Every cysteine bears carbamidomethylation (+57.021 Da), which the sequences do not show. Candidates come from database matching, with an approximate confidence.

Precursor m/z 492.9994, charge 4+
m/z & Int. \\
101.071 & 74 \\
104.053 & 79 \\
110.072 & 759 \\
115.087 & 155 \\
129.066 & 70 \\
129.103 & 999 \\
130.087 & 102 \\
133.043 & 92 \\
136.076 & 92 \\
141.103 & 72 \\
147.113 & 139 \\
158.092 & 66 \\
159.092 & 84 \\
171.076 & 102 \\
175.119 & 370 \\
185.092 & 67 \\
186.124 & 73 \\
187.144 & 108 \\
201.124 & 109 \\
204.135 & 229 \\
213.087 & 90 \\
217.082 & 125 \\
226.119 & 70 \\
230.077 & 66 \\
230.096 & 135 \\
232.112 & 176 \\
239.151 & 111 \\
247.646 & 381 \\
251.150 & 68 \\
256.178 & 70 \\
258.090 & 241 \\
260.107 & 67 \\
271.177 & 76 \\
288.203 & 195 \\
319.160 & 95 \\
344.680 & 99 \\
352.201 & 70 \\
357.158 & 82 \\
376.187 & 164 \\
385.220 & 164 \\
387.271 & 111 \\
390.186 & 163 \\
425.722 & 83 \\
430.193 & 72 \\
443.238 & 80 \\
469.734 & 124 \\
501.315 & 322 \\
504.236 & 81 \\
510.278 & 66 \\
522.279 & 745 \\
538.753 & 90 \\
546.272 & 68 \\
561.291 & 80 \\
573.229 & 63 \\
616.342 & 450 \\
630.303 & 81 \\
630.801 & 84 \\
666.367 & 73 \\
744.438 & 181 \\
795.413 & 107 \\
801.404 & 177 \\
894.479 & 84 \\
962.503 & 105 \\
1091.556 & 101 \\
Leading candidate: VREHPCVESMKDNVLR (firm, 99%)
PTMs: only the fixed ones
Molecular formula: C81H137N27O26S2
Calculated mass: 1967.9669 Da
Precursor error: +0.8 ppm
Intensity explained: 52%
Cleavages seen: 12 of 15
Protein: TGF-beta receptor type-2 (TGFBR2, P37173)
Residues: 478-493
Order taken from the database: V1-R2, P5-C6, S9-M10
Explained peaks:
ion	m/z
imm H	110.07
b4	522.28
y5	616.34
y1	175.12
y4	501.32
int PC	258.09
y2	288.20
y6	744.44
int CV-28	232.11
b3	385.22
b6^2	390.19
int PC-28	230.10
int ES	217.08
y3	387.27
b2-17	239.15
y8	962.50
y9	1091.56
imm C(cam)	133.04
b9-18^2	538.75
int PCV	357.16
b8^2	504.24
imm M	104.05
y2-17	271.18
b2	256.18
int CV	260.11
int DN	230.08
y1-17	158.09

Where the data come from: Sample origin: Homo sapiens. Proteins were digested with trypsin. The technique used to fragment the peptides was HCD.